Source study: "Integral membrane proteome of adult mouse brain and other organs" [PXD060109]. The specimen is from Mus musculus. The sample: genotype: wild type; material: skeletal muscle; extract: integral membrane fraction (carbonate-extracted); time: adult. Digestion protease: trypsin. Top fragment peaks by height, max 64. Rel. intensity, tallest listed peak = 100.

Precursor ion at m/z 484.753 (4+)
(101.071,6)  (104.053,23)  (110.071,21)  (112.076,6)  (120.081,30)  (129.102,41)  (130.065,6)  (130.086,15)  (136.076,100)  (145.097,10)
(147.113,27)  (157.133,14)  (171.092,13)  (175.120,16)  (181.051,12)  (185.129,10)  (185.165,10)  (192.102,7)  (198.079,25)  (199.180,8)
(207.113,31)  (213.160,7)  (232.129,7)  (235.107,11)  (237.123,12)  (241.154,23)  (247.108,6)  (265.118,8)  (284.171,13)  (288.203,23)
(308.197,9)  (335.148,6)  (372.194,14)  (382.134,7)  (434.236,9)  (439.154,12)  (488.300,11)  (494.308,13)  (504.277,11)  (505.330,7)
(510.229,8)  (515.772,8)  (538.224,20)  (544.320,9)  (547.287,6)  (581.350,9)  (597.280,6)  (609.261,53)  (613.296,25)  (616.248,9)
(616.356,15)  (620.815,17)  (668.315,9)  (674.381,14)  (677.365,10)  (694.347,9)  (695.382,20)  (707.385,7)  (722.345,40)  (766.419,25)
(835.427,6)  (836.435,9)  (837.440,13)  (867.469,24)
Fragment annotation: 147.113 [y1] | 284.171 [y2] | 494.308 [y4] | 695.382 [y6] | 766.419 [y7] | 867.469 [y8] | 434.236 [y8^2+] | 515.772 [y9^2+] | 382.134 [b3] | 439.154 [b4] | 538.224 [b5] | 609.261 [b6] | 722.345 [b7] | 835.427 [b8] | 129.102 [y1-H2O] | 130.086 [y1-NH3] | 677.365 [y6-H2O] | 510.229 [a5] | 694.347 [a7] | 157.133 [internal AL-CO] | 185.129 [internal AL] | 207.113 [internal AY-CO] | 235.107 [internal AY] | 237.123 [internal YT-CO] | 247.108 [internal YT-H2O] | 265.118 [internal YT] | 110.071 [H immonium] | 136.076 [Y immonium]
Ranking: {"DEHGVALLAYTANSPLHK": "secure, 99%"}
Modified residues: none
Elemental formula: C86H134N24O27
Calculated monoisotopic mass: 1934.9850 Da
Intensity explained: 57%
Cleavages seen: 13 of 17
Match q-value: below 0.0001
Protein's organism: Mus musculus
Observed mass: 1934.983 Da